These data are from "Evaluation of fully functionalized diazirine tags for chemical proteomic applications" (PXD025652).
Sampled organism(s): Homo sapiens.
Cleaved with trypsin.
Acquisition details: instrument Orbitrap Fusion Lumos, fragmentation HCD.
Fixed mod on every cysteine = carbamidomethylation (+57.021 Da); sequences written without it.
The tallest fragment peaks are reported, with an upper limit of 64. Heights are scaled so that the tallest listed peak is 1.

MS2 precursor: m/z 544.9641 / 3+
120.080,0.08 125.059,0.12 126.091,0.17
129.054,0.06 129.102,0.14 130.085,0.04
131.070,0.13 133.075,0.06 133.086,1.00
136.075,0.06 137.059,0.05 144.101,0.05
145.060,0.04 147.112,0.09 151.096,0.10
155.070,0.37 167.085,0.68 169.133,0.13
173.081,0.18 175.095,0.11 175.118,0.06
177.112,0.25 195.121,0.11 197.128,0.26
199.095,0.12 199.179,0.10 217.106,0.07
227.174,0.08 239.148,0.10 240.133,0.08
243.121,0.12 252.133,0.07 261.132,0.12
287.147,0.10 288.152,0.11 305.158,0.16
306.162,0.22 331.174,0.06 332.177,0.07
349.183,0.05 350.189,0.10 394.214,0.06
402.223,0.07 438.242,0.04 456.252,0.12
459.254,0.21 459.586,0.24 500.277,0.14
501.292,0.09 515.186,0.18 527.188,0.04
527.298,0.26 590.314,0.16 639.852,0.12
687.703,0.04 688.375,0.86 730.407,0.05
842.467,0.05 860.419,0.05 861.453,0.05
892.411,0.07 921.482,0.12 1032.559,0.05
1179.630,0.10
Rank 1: GSIPVFW[Trp->Kynurenin]SQRPNLK [40%]
Peak assignments:
120.08: Imm-F
129.10: y1-18
130.09: y1-17
145.06: b2
147.11: y1
240.13: b3-18
459.25: y11^3
459.59: y11^3 13C
590.31: y9^2
639.85: y10^2
688.38: y11^2
860.42: b8-18
1032.56: y8
1179.63: y9